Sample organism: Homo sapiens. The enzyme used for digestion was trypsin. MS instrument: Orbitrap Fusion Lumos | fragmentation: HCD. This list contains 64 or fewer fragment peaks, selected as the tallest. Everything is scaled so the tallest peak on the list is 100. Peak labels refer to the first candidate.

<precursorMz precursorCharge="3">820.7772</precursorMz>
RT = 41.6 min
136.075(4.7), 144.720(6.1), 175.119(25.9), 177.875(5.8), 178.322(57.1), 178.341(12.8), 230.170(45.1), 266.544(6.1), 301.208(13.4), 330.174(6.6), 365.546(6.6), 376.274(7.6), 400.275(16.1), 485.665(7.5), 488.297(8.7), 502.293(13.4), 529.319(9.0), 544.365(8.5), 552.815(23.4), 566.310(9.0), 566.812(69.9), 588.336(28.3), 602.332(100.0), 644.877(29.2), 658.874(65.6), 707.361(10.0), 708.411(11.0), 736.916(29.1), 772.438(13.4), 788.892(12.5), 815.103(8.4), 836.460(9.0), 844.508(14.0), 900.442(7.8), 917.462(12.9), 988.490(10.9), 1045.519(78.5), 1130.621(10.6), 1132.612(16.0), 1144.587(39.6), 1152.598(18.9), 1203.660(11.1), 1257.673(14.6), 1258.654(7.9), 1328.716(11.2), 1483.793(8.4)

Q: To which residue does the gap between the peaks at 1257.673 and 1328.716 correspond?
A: The match is alanine (A): gap 71.043, residue mass 71.037.

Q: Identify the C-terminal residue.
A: R (arginine).

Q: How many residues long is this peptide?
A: A total of 18 residues.

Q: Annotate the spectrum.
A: {"175.119": "y1", "917.462": "y8", "988.490": "y9", "1045.519": "y10", "1144.587": "y11", "1257.673": "y12", "1328.716": "y13", "502.293": "b4 2+", "1132.612": "b5", "566.812": "b5 2+", "1203.660": "b6", "602.332": "b6 2+", "658.874": "b7 2+", "708.411": "b8 2+", "736.916": "b9 2+", "772.438": "b10 2+", "836.460": "b11 2+", "900.442": "y8-NH3", "815.103": "prec-NH3 3+", "230.170": "tag ion"}

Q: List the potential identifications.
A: {"(tmt)-K(tmt)QQC(cam)EAIVGAQC(cam)GNAVLR": "firm, 99%"}